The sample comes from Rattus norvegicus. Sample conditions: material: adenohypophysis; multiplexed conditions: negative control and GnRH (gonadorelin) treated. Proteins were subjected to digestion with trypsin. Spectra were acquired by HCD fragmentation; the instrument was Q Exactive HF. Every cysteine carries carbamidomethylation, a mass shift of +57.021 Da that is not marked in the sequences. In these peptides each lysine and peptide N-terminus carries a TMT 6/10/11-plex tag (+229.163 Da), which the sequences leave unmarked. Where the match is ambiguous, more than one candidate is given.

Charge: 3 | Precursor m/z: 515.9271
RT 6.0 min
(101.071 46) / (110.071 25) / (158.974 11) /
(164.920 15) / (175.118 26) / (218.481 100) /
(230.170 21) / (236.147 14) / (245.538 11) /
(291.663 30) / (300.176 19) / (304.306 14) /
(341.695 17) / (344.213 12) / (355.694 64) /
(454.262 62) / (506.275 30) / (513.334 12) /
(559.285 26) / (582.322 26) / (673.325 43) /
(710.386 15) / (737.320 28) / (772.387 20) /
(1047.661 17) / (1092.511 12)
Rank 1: SHQQVNTAM[+15.9949]ER
Estimated probability: 98%
Molecular formula: C59[13C]4H105N20[15N]O22S
Residues the ladder does not order: S1-H2, N6-E10
Ions assigned:
355.69	b4 2+
454.26	b2
101.07	imm. Q
673.33	y6-CH4SO
291.66	b3 2+
737.32	y6
559.29	y5-CH4SO
582.32	b3
175.12	y1
110.07	imm. H
230.17	tag ion
710.39	b4
1092.51	y9